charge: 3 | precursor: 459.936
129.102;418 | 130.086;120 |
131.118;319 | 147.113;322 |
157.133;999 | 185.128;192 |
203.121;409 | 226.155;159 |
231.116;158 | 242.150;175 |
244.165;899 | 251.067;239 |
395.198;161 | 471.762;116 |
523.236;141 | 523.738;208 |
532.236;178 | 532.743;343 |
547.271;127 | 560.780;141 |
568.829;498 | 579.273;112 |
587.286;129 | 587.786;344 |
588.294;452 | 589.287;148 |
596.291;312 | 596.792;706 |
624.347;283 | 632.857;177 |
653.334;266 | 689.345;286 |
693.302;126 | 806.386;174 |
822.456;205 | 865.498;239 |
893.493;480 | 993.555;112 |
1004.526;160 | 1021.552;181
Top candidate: IQAAQQRPVAAPK, 0.90
Chemical formula: C60H104N20O17 | Calculated monoisotopic mass: 1376.7888 Da | Share of listed intensity explained: 34% | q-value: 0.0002 | From protein: Protein kinase domain-containing protein (AXG93_4751s1060, A0A176VFW1) | Taxon: Marchantia polymorpha | Measured neutral mass: 1376.786 Da | Residues whose order the peaks leave open: A3-P8, V9-A11
Fragment assignments:
129.102 → y1-H2O+
130.086 → y1-NH3+
147.113 → y1+
226.155 → y2-H2O+
242.150 → b2+
244.165 → y2+
568.829 → y11++
624.347 → y12-NH3++
632.857 → y12++
865.498 → a8+
893.493 → b8+

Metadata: The sample is from Marchantia polymorpha. Peptides were generated by digestion with trypsin. Peptides were fragmented with HCD and the spectra were recorded on Orbitrap Exploris 480.